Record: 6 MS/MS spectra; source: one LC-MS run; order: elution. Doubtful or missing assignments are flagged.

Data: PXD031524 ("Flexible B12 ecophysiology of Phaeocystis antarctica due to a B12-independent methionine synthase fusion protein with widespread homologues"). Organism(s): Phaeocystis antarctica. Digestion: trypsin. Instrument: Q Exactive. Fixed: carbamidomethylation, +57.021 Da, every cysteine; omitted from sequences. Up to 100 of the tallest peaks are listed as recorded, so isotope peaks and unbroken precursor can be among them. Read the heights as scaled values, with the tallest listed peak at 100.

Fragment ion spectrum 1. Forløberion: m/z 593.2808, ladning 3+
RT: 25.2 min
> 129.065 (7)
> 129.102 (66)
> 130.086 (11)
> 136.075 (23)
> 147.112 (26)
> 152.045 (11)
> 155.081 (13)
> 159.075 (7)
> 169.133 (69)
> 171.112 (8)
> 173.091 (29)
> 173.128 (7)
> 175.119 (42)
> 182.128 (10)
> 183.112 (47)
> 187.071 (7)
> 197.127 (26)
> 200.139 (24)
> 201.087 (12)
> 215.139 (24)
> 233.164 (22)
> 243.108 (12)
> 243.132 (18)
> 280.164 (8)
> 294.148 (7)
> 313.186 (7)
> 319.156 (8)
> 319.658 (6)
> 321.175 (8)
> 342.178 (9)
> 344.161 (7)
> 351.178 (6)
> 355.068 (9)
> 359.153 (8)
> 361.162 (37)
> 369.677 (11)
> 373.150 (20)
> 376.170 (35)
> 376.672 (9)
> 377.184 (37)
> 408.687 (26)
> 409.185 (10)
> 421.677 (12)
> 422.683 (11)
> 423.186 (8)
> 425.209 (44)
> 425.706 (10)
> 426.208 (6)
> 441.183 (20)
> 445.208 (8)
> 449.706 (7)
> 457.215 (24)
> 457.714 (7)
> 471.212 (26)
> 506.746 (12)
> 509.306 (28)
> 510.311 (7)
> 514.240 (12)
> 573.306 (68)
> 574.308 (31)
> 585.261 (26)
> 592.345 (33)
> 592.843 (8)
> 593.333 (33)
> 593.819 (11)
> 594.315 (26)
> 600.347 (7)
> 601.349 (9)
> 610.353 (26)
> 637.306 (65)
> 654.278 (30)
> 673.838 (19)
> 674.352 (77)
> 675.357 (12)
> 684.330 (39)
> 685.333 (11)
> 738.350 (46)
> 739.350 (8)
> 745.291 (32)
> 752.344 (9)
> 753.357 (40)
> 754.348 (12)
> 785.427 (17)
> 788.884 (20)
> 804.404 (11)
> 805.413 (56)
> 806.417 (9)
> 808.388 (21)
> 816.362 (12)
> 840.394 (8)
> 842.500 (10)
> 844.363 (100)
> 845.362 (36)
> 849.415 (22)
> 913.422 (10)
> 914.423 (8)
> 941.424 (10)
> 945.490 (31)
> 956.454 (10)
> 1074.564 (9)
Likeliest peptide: no reliable match

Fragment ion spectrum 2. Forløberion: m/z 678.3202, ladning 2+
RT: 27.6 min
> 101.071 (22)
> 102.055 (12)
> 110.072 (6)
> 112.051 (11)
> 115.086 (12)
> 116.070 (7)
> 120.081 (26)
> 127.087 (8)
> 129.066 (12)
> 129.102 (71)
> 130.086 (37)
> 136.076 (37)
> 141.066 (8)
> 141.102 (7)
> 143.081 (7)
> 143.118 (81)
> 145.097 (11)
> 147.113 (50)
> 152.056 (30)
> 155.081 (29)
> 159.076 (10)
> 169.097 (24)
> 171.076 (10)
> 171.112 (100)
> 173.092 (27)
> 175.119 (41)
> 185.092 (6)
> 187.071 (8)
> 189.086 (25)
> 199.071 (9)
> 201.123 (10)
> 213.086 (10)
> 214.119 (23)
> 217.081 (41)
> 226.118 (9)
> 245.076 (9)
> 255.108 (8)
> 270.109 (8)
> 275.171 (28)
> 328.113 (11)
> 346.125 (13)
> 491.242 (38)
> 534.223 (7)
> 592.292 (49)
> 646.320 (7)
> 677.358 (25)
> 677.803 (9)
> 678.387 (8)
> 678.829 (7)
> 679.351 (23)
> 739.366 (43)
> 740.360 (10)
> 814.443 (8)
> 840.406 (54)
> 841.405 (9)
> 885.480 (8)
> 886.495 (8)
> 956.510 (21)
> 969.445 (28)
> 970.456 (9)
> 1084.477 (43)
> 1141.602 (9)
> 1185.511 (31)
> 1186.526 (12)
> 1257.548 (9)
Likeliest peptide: VATDETFTSEGAK, confident
Precursor error: +0.4 ppm
Assignments: [(147.11, "y1 +K"), (275.17, "y3 +GA"), (491.24, "y5 +SE"), (592.29, "y6 +T"), (739.37, "y7 +F"), (840.41, "y8 +T"), (969.45, "y9 +E"), (1084.48, "y10 +D"), (171.11, "b2 +VA"), (129.10, "y1-H2O"), (130.09, "y1-NH3"), (201.12, "y2-NH3"), (534.22, "y10-NH3++"), (143.12, "a2"), (101.07, "internal-GA-CO"), (129.07, "internal-GA"), (145.10, "internal-AT-CO"), (155.08, "internal-AT-H2O"), (159.08, "internal-EG-CO"), (171.08, "internal-TS-H2O"), (173.09, "internal-AT"), (187.07, "internal-EG"), (189.09, "internal-TS"), (199.07, "internal-TD-H2O"), (217.08, "internal-TD"), (245.08, "internal-DE"), (328.11, "internal-TDE-H2O"), (346.13, "internal-TDE"), (102.06, "imm E"), (120.08, "imm F"), (841.41, "y8 isotope"), (970.46, "y9 isotope")]

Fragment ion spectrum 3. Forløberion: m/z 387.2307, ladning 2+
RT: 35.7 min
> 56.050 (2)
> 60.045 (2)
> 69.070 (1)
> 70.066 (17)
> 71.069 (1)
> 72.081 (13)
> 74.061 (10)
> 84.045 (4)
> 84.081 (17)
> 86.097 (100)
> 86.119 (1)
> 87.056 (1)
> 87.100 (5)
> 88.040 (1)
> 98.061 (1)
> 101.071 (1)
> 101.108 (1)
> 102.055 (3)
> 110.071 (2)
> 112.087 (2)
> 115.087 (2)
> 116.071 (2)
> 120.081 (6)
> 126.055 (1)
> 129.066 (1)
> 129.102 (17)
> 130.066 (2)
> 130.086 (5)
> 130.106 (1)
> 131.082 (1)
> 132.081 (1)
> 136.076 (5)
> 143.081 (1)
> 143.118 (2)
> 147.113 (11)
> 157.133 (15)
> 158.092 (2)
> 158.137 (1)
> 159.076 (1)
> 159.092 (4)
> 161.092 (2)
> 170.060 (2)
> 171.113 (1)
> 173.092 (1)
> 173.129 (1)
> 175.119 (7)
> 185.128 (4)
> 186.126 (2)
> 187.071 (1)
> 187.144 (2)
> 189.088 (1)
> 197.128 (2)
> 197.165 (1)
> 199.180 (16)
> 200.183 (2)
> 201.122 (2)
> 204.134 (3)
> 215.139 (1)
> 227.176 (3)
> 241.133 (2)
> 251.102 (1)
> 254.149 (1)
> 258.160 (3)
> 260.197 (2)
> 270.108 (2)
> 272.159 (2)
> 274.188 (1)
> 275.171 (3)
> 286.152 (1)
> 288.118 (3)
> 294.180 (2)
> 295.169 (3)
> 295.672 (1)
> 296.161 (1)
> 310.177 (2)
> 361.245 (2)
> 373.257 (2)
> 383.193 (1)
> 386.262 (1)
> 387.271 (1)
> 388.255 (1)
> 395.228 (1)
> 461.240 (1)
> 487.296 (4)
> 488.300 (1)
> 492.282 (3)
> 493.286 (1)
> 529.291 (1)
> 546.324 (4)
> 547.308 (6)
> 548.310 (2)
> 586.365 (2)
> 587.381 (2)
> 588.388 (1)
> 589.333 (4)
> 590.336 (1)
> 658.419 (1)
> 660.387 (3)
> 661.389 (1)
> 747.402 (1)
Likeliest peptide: WVGVVGR at M+1, possible; ALPPTFK, unlikely
The fragments do not clearly separate these candidates.
Assignments (first sequence): [(175.12, "y1 +R"), (487.30, "y5"), (586.37, "y6 +V"), (286.15, "b2 +WV"), (158.09, "y1-NH3"), (258.16, "a2"), (72.08, "imm V"), (112.09, "imm R-NH3"), (159.09, "imm W"), (488.30, "y5 isotope")]

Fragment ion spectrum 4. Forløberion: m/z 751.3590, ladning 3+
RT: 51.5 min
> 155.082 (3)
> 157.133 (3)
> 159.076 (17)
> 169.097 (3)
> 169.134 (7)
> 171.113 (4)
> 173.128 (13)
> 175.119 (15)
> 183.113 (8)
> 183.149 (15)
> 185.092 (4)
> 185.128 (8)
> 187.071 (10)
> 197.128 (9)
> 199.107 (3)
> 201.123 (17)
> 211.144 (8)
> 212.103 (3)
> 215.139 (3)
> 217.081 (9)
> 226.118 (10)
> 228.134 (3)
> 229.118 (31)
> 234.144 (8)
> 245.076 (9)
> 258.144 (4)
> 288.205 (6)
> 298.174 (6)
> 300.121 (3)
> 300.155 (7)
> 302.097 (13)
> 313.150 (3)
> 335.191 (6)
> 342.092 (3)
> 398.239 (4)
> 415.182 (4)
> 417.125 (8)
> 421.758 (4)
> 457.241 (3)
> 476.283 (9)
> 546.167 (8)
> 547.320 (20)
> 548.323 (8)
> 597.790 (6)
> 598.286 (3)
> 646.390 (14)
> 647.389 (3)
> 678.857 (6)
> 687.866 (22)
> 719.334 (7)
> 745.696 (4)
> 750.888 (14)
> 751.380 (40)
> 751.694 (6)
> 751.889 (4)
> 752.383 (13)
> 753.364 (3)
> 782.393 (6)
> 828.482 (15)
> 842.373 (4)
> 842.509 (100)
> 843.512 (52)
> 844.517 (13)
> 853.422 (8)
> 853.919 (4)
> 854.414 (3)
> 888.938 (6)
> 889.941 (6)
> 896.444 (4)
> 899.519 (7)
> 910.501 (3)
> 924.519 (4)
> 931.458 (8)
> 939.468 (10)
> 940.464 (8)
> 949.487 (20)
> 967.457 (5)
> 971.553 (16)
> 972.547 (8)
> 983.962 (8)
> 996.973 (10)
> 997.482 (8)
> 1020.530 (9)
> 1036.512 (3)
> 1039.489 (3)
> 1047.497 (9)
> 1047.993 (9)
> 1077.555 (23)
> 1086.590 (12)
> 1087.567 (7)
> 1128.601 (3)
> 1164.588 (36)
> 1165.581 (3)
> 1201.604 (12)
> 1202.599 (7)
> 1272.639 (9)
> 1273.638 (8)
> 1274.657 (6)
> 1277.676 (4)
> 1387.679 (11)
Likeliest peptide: SATDTATTAASNLDKNYGITSK with a sodium ion in place of a proton (+21.982 Da) (unlocalised), possible
Assignments: [(234.14, "y2 +SK"), (335.19, "y3 +T"), (782.39, "y7"), (910.50, "y8 +K"), (1047.50, "y9 +D(+21.98)"), (853.42, "y16++"), (888.94, "y17++ +A"), (939.47, "y18++ +T"), (996.97, "y19++ +D"), (159.08, "b2 +SA"), (745.70, "prec-NH3+++"), (853.92, "y16++ isotope"), (854.41, "y16++ 2nd isotope"), (997.48, "y19++ isotope")]

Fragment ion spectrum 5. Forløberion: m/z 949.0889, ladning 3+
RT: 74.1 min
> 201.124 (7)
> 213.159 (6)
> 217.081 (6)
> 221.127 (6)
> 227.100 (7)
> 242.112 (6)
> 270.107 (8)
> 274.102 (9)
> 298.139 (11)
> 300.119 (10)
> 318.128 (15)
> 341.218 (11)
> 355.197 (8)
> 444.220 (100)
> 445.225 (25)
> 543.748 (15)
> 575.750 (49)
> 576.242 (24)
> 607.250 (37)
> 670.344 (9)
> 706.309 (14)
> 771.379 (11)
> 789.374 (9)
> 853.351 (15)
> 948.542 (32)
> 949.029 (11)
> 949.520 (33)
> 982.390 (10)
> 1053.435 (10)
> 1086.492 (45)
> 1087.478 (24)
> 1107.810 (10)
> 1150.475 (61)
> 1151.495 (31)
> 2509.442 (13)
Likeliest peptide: TTDVTGTIVQFTGDDGSPAEM(+15.99)VM(+31.99)PGDR, possible
Assignments: [(444.22, "y4"), (607.25, "y5 +M(+31.99)"), (706.31, "y6 +V"), (853.35, "y7 +M(+15.99)"), (982.39, "y8 +E"), (1053.44, "y9 +A"), (1150.48, "y10 +P"), (575.75, "y10++"), (318.13, "b3 +TTD"), (1086.49, "y10-CH4SO"), (543.75, "y10-CH4SO++"), (300.12, "b3-H2O"), (771.38, "b8-H2O"), (201.12, "internal-VT"), (213.16, "internal-IV"), (217.08, "internal-TD"), (242.11, "internal-GSP"), (270.11, "internal-PGD"), (274.10, "internal-TGD"), (298.14, "internal-PAE"), (341.22, "internal-IVQ"), (445.23, "y4 isotope")]

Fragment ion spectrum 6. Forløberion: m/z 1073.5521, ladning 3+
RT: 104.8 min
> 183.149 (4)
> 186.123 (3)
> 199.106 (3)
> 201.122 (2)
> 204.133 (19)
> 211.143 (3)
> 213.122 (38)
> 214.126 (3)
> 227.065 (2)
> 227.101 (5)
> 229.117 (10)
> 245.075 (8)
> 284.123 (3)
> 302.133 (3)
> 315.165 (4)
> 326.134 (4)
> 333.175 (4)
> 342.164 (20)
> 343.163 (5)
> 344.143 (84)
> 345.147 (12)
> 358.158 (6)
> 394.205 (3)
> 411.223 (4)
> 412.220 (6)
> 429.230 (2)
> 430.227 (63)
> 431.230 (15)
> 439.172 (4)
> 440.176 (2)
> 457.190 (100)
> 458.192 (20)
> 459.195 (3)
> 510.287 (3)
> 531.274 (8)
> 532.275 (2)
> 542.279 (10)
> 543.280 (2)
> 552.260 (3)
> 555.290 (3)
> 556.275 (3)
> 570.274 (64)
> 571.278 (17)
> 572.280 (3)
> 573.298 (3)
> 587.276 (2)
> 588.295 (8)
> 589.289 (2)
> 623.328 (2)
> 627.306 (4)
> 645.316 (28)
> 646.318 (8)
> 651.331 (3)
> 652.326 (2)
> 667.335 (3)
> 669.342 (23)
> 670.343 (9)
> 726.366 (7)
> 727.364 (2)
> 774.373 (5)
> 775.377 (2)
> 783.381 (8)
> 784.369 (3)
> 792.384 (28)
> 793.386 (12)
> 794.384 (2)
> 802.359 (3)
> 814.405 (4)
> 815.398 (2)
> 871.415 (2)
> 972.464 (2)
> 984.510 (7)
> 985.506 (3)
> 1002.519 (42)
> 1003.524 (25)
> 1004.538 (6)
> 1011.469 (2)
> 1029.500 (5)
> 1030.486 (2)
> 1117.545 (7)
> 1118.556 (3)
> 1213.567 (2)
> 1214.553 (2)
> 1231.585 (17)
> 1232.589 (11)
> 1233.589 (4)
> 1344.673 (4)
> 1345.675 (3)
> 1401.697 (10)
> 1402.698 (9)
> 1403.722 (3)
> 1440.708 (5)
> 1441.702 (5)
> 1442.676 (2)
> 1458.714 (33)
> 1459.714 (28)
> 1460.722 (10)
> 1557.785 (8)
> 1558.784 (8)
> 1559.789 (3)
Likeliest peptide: DLPGFGSLNPRTEGVRTLGTLWSSSLFPGR at M+1, unlikely
Assignments: [(229.12, "b2 +DL"), (587.28, "b6"), (1441.70, "b14"), (984.51, "b19++"), (1403.72, "y13-NH3"), (201.12, "a2")]